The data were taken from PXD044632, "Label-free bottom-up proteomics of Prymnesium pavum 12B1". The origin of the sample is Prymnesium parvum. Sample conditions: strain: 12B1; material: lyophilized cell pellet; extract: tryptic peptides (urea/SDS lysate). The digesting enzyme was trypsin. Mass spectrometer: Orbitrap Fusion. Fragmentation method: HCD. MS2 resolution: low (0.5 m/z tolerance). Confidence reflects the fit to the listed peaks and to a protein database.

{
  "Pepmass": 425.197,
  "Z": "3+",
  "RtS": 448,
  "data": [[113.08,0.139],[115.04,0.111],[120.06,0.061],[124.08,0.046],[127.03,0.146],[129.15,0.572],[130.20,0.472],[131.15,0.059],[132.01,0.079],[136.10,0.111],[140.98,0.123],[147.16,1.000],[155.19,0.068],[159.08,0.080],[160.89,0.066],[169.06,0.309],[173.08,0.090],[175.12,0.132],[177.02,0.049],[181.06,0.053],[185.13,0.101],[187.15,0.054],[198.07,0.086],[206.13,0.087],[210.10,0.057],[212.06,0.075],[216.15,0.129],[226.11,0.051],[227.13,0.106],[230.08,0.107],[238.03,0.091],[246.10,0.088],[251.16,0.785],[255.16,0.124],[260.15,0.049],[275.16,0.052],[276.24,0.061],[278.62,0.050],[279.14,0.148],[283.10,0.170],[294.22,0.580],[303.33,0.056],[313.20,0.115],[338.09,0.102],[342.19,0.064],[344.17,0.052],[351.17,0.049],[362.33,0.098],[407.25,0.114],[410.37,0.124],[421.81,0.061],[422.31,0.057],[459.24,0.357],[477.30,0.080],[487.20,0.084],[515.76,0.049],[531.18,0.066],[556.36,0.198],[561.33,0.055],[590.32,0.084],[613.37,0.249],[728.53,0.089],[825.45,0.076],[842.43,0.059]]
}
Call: EGGGMNDGPPSKK (0.99)
Modifications: none | Molecular formula: C51H84N16O20S | Calculated mass: 1272.5769 Da | Matched intensity: 41% | Backbone bonds with an ion: 11 of 12 | Source protein: pyridoxal 5'-phosphate synthase (glutamine hydrolyzing) (AB1Y20_006177, A0AB34J3T8) | Neutral mass: 1272.569 Da
Marked peaks:
m/z 147.16: y_1
m/z 275.16: y_2
m/z 362.33: y_3
m/z 459.24: y_4
m/z 556.36: y_5
m/z 613.37: y_6
m/z 728.53: y_7
m/z 842.43: y_8
m/z 421.81: y_8++
m/z 487.20: y_9++
m/z 515.76: y_10++
m/z 187.15: b_2
m/z 129.15: y_1-H2O
m/z 825.45: y_8-NH3
m/z 169.06: b_2-H2O
m/z 226.11: b_3-H2O
m/z 283.10: b_4-H2O
m/z 159.08: a_2
m/z 216.15: a_3